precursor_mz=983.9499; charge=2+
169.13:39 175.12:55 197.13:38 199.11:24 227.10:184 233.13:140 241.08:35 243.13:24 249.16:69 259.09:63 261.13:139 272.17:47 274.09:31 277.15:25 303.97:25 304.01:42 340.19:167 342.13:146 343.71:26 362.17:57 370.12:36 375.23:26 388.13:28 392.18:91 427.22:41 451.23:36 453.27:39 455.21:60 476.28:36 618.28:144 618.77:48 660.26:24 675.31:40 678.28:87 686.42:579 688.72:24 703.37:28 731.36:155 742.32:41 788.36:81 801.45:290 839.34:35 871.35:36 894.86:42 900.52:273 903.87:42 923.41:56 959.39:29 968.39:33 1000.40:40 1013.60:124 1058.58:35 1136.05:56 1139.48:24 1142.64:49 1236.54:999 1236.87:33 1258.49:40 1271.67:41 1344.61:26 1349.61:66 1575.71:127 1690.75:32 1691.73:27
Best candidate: IYDPEIPTDEVEDEFR
Posterior probability: 99%
Theoretical neutral mass: 1965.8844 Da
Intensity explained: 46%
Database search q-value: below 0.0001
From protein: Zinc finger protein 638 (ZNF638, A0AAA9TB71)
Order not fixed by the main ion series: I1-Y2, P4-E5, T8-D9, E10-D13, E14-F15
Peak identities:
- 1236.54: y10
- 340.19: int(PEI)
- 731.36: b6
- 342.13: int(DPE)
- 618.28: b5
- 1575.71: y13
- 392.18: b3
- 678.28: y5-NH3
- 788.36: y13++
- 249.16: a2
- 1349.61: y11
- 455.21: int(DPEI)
- 923.41: y7
- 175.12: y1
- 618.77: y10++
- 427.22: int(IPTD)
- 675.31: y11++
- 451.23: y3
- 1690.75: y14
- 703.37: a6
- 277.15: b2
- 1139.48: y9

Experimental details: The sample is from Bos taurus. Recorded for this sample: material: testes parenchyma. Protein digestion was performed with trypsin. Tandem mass spectra were obtained on Q Exactive by means of HCD fragmentation.